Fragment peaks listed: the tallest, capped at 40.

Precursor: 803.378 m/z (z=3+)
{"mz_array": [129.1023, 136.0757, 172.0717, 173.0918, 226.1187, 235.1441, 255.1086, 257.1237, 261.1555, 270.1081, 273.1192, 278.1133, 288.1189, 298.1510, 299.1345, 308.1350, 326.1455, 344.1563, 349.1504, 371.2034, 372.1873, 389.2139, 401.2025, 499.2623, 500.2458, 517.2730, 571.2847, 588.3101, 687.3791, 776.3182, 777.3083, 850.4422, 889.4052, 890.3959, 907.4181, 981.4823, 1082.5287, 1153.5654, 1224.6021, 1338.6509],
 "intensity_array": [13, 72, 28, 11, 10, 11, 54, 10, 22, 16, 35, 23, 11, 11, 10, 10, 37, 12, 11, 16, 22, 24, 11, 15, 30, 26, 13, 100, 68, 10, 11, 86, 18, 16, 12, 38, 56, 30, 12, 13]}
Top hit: GNTAYDTALYNAATMYVAQQNK
Confidence: near certain, 99%
Modified residues: none
Calculated monoisotopic mass: 2407.1114 Da
Matched intensity: 95%
Cleavages seen: 15 of 21
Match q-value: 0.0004
Explained peaks: y1-18 at 129.1023, Imm-Y at 136.0757, b2 at 172.0717, internal TA at 173.0918, b3-18 at 255.1086, internal QQ at 257.1237, y2 at 261.1555, internal DTA-18 at 270.1081, b3 at 273.1192, internal YN at 278.1133, internal DTA at 288.1189, b4-18 at 326.1455, b4 at 344.1563, internal YNA at 349.1504, y3-18 at 371.2034, y3-17 at 372.1873, y3 at 389.2139, internal DTAL at 401.2025, y4-18 at 499.2623, y4-17 at 500.2458, y4 at 517.2730, y5-17 at 571.2847, y5 at 588.3101, y6 at 687.3791, b8-18 at 776.3182, b8-17 at 777.3083, y7 at 850.4422, b9-18 at 889.4052, b9-17 at 890.3959, b9 at 907.4181, y8 at 981.4823, y9 at 1082.5287, y10 at 1153.5654, y11 at 1224.6021, y12 at 1338.6509

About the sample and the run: The protease here was trypsin. The data come from Orbitrap Fusion.